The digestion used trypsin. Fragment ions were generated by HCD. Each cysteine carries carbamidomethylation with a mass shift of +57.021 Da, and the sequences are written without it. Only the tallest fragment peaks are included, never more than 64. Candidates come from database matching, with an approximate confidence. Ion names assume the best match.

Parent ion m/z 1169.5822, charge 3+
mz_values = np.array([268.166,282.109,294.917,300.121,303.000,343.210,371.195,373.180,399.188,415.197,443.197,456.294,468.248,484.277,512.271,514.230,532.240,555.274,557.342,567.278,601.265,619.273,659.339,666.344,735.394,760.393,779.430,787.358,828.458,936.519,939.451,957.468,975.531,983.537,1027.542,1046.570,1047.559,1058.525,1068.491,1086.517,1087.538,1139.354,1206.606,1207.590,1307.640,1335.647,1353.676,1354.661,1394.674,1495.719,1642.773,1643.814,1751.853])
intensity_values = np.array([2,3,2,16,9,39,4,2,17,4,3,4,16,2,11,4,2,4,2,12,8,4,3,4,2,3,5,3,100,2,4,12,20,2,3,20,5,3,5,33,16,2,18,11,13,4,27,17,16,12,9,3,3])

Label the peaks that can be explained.
ion	m/z
internal PGL	268.166
internal PSD-18	282.109
internal PSD	300.121
y3	343.210
internal AGLE	371.195
internal PSDV	399.188
b4-18	443.197
y4	456.294
internal PAGLE	468.248
internal PSDVL	512.271
b5-18	514.230
b5	532.240
y5	557.342
internal PGLPSD	567.278
b6-18	601.265
b6	619.273
internal PSDVLF	659.339
b8	787.358
y8	828.458
b10-18	939.451
b10	957.468
y9	975.531
y10	1046.570
b11-18	1068.491
b11	1086.517
y11	1206.606
y12	1307.640
b14-18	1335.647
b14	1353.676
y13	1394.674
y14	1495.719
y15	1642.773
b18	1751.853

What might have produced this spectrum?
EPSFASPAGLEPGLPSDVLFTSTCAFPSSTLPAR
Posterior probability: 0.99

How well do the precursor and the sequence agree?
Theoretical m/z 1169.5765; mass error +4.9 ppm.

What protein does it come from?
Signal-induced proliferation-associated 1-like protein 3 (SIPA1L3, O60292), residues 1554 to 1587.

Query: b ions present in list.
b5, b6, b8, b10, b11, b14 and b18.

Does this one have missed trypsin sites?
It has none.